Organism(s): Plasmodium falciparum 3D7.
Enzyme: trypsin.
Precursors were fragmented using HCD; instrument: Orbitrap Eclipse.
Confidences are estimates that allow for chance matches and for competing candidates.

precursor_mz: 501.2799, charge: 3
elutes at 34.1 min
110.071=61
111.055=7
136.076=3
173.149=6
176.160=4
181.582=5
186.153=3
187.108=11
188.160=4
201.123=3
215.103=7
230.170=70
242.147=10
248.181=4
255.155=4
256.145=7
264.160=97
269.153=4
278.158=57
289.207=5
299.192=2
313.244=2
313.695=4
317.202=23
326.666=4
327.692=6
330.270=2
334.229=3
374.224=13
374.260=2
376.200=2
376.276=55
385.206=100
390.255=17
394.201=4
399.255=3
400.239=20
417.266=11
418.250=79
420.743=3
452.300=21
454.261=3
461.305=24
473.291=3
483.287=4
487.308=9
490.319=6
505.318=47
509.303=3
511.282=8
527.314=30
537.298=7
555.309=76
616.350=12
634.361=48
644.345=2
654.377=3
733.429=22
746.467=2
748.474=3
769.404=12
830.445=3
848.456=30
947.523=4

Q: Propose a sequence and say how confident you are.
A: (+229.16)-STHVDVEEK(+229.16) - 0.99

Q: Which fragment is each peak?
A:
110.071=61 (immonium H)
111.055=7 (unknown)
136.076=3 (unknown)
173.149=6 (unknown)
176.160=4 (unknown)
181.582=5 (unknown)
186.153=3 (unknown)
187.108=11 (int(VD-CO))
188.160=4 (unknown)
201.123=3 (unknown)
215.103=7 (int(VD))
230.170=70 (cleaved tag)
242.147=10 (unknown)
248.181=4 (unknown)
255.155=4 (unknown)
256.145=7 (unknown)
264.160=97 (unknown)
269.153=4 (b3-H2O^2)
278.158=57 (b3^2)
289.207=5 (a1)
299.192=2 (unknown)
313.244=2 (unknown)
313.695=4 (unknown)
317.202=23 (b1)
326.666=4 (unknown)
327.692=6 (b4^2)
330.270=2 (unknown)
334.229=3 (unknown)
374.224=13 (unknown)
374.260=2 (unknown)
376.200=2 (b5-H2O^2)
376.276=55 (y1)
385.206=100 (b5^2)
390.255=17 (a2)
394.201=4 (unknown)
399.255=3 (unknown)
400.239=20 (b2-H2O)
417.266=11 (unknown)
418.250=79 (b2)
420.743=3 (unknown)
452.300=21 (unknown)
454.261=3 (unknown)
461.305=24 (unknown)
473.291=3 (unknown)
483.287=4 (unknown)
487.308=9 (y2-H2O)
490.319=6 (unknown)
505.318=47 (y2)
509.303=3 (unknown)
511.282=8 (unknown)
527.314=30 (a3)
537.298=7 (b3-H2O)
555.309=76 (b3)
616.350=12 (y3-H2O)
634.361=48 (y3)
644.345=2 (unknown)
654.377=3 (b4)
733.429=22 (y4)
746.467=2 (unknown)
748.474=3 (unknown)
769.404=12 (b5)
830.445=3 (y5-H2O)
848.456=30 (y5)
947.523=4 (y6)

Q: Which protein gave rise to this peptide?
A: Karyopherin beta (PF3D7_0524000, Q8I3M5), residues 71 to 79.

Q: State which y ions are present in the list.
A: y1, y2, y3, y4, y5 and y6.

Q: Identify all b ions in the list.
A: b1, b2, b3, b4 and b5.